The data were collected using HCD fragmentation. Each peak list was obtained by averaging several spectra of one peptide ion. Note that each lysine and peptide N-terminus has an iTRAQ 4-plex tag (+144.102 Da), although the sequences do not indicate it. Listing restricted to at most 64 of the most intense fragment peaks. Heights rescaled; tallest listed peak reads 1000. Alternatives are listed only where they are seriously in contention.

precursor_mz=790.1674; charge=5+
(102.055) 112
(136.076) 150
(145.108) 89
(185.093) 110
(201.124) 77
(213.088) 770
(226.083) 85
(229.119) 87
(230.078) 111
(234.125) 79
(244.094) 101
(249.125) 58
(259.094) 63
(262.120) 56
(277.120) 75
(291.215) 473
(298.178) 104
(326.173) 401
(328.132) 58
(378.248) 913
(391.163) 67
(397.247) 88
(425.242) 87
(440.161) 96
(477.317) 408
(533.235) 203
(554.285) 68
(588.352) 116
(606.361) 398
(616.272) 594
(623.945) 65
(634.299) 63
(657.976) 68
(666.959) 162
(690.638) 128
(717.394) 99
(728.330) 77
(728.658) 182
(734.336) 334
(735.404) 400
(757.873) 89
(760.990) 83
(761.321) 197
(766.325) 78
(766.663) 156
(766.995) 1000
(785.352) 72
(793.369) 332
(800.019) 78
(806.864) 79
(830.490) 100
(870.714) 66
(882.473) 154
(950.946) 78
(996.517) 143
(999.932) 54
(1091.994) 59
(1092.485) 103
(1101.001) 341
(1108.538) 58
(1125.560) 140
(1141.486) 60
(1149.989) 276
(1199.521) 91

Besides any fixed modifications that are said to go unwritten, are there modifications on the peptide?
Yes, it has phosphorylation on T5.

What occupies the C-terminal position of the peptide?
Lysine, K.

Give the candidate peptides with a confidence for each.
ESGDT[+79.9663]PKREEDEQEANDVPDLVENFEEVSK
Assignment confidence: 98%

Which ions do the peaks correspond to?
102.055: imm(E)
145.108: whole tag
185.093: internal PD-CO
201.124: internal DL-CO
213.088: internal PD
226.083: internal EN-H2O
229.119: internal DL
230.078: internal ND
234.125: internal NF-CO
244.094: internal EN
249.125: internal FE-CO
259.094: internal EE
262.120: internal NF
277.120: internal FE
291.215: y1
326.173: internal PDL
378.248: y2
391.163: internal ENF
425.242: internal VPDL
477.317: y3
533.235: b4
554.285: internal PDLVE
588.352: y4-H2O
606.361: y4
616.272: b5-H3PO4
623.945: b13^3
666.959: b14^3
690.638: b15^3
717.394: y5-H2O
728.658: b16^3
735.404: y5
757.873: b11-H3PO4^2
766.995: b17^3
800.019: b18^3
806.864: b11^2
870.714: b20^3
882.473: y6
950.946: b14-H3PO4^2
996.517: y7
999.932: b14^2
1092.485: b16^2
1101.001: b17-H3PO4^2
1108.538: y8-NH3
1125.560: y8
1141.486: b17-NH3^2
1149.989: b17^2
1199.521: b18^2

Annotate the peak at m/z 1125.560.
Assignment for m/z 1125.560: y8, i.e. the last 8 residues (ENFEEVSK), charge 1+.

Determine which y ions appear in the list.
y1, y2, y3, y4, y5, y6, y7 and y8.

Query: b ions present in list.
b4, b11, b13, b14, b15, b16, b17, b18 and b20.